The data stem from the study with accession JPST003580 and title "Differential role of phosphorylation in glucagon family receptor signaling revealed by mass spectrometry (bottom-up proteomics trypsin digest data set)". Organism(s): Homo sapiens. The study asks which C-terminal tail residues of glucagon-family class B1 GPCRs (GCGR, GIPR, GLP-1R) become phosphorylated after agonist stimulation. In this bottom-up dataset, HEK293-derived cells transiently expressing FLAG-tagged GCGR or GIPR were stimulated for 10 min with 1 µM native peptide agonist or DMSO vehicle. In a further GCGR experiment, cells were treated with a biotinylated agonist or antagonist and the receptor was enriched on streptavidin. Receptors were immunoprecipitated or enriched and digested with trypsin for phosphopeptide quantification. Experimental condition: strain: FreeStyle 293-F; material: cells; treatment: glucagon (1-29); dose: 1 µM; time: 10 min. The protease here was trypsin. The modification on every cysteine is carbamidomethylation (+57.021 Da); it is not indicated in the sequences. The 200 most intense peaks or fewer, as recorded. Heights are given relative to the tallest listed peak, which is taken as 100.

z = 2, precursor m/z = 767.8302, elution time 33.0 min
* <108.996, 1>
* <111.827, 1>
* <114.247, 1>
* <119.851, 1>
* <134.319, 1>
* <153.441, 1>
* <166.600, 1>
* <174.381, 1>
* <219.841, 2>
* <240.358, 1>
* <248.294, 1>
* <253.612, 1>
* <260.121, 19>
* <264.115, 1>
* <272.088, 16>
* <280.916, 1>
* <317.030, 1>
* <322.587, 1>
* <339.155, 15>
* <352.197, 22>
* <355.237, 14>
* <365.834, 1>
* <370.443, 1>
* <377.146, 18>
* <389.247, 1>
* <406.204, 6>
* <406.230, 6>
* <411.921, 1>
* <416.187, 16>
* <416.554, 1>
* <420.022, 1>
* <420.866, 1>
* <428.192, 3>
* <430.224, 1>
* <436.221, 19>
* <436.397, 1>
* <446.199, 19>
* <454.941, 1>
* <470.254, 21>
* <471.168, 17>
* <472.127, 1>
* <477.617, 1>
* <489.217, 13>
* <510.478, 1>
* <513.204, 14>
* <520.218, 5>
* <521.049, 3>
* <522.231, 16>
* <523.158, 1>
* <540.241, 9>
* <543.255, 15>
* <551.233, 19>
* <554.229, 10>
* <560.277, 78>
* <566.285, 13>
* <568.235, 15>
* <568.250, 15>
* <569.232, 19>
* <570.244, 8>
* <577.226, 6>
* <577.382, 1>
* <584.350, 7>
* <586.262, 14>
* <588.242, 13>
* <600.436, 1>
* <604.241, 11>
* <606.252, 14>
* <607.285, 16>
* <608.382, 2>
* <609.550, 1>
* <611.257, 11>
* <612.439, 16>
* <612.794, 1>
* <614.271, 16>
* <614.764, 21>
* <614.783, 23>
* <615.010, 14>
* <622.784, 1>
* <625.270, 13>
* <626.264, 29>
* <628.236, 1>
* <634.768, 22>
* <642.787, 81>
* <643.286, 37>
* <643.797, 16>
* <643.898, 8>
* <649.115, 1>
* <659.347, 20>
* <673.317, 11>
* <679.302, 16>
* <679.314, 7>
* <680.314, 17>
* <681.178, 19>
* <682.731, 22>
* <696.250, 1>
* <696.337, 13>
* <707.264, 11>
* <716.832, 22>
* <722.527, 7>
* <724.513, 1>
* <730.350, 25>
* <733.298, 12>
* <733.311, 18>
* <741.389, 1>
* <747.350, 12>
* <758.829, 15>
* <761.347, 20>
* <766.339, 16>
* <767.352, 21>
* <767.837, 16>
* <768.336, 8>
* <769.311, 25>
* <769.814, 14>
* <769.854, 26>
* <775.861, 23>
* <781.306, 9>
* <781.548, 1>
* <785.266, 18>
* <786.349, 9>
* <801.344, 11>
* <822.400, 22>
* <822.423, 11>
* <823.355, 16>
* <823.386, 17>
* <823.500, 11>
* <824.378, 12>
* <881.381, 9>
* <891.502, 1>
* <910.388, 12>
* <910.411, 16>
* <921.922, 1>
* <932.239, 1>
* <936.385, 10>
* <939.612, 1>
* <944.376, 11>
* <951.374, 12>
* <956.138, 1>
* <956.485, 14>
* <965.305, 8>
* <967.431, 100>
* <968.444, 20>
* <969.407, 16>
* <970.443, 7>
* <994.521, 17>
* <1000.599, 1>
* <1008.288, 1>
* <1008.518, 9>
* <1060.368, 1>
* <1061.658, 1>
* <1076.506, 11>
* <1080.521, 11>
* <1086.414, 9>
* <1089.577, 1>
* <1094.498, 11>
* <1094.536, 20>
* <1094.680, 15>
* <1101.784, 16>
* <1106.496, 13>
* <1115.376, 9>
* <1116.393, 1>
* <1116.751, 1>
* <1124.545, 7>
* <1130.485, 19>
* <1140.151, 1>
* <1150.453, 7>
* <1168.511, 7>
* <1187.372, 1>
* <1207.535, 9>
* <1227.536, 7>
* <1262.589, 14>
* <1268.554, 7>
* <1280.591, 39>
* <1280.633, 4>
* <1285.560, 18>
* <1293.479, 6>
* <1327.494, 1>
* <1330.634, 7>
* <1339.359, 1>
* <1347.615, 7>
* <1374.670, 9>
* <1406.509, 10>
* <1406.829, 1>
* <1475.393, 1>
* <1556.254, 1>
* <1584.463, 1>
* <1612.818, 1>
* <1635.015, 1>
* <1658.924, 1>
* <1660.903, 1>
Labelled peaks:
| m/z | ion |
|---|---|
| 436.221 | y4 |
| 679.314 | y6 |
| 823.355 | y8 |
| 910.411 | y9 |
| 967.431 | y10 |
| 1130.485 | y11 |
| 1227.536 | y12 |
| 614.271 | y12(2+) |
| 642.787 | y13(2+) |
| 568.235 | b5 |
| 625.270 | b6 |
| 758.829 | p-H2O(2+) |
| 767.837 | p(2+) |
| 643.286 | y13(2+) iso1 |
| 768.336 | p(2+) iso1 |
Match: SYGPYGSGSGWSSSR (confidence 0.99)
Formula: C66H91N19O24
Calculated mass: 1533.6484 Da
Precursor mass error: -1.7 ppm
Bond coverage: 8 of 14
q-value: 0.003
Protein match: Hornerin (HRNR, Q86YZ3)
Taxon: Homo sapiens
Precursor neutral mass: 1533.646 Da
Cleavage: one end was not made by the enzyme